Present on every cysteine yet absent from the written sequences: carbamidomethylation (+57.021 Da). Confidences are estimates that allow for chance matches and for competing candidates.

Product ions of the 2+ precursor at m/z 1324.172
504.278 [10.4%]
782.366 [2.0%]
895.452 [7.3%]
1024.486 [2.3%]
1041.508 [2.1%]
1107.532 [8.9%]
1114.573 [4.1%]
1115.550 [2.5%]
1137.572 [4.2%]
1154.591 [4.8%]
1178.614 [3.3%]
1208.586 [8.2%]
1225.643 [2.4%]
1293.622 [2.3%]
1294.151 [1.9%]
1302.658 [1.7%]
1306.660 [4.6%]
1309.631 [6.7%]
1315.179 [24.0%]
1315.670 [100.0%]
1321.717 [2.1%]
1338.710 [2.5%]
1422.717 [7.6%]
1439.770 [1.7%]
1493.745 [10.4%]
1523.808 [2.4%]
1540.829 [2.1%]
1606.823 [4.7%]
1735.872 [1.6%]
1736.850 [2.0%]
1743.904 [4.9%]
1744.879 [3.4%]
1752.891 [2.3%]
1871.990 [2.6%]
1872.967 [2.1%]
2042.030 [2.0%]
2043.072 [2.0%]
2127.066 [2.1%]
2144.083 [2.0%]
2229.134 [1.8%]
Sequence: QYKGEGIQHLALTTPDIYDTVER, probability 0.99
Modified residues: none; Calculated monoisotopic mass: 2646.3289 Da; Cleavages seen: 13 of 22; Taxon: Myxococcus xanthus; Neutral mass: 2646.329 Da
What each peak is: {"504.28": "y4", "782.37": "y6", "895.45": "y7", "1107.53": "y9", "1208.59": "y10", "1309.63": "y11", "1422.72": "y12", "1493.75": "y13", "1606.82": "y14", "1743.90": "y15", "2042.03": "y18", "1114.57": "y20^2+", "1178.61": "y21^2+", "1041.51": "b9", "1154.59": "b10", "1225.64": "b11", "1338.71": "b12", "1439.77": "b13", "1540.83": "b14", "1752.89": "b16", "2144.08": "b19", "1024.49": "b9-17", "1137.57": "b10-17", "1523.81": "b14-17", "1735.87": "b16-17", "2127.07": "b19-17", "1315.18": "precursor-18^2+", "1315.67": "precursor-17^2+"}

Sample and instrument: Sampled organism(s): Myxococcus xanthus DK 1622. Sample details: strain: DK1622 background; material: cells. Digestion of the proteins employed trypsin. Run on Orbitrap Exploris 480, fragmented with HCD.